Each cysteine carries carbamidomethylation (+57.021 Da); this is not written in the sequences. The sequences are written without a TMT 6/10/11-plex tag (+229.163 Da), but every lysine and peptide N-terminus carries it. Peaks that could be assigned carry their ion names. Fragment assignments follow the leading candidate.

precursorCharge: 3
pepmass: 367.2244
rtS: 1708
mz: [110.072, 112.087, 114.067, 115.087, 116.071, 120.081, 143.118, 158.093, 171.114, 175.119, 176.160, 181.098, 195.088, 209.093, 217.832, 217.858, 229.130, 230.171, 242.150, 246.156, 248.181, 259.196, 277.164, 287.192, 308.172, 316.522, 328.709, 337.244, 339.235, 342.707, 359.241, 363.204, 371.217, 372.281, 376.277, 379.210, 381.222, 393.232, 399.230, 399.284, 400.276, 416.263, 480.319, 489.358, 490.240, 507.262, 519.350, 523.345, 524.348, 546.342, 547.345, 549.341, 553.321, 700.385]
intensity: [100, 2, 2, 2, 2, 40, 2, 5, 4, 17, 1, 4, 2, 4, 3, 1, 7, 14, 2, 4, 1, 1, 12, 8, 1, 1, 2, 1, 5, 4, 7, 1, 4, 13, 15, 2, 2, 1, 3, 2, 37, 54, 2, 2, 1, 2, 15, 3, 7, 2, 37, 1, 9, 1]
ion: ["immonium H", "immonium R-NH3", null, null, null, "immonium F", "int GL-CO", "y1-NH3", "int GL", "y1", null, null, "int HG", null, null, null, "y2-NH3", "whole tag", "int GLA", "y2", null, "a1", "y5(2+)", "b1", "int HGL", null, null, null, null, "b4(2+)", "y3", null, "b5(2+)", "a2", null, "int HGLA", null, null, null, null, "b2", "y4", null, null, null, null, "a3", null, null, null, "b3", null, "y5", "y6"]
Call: GLFHGLAR
Est. probability: 99%
Lower-ranked matches: -
Monoisotopic mass: 1098.6501 Da
Cleavages seen: 7 of 7
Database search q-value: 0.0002
From protein: Small ribosomal subunit protein uS5m (Mrps5, D3ZYT2)
Protein positions: 350-357
Protein's organism: Rattus norvegicus
Stretches of unproven order: none

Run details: The sample material stems from Rattus norvegicus. Sample conditions: material: adenohypophysis; multiplexed conditions: negative control and GnRH (gonadorelin) treated. Digestion: trypsin. Acquired on Q Exactive HF with HCD.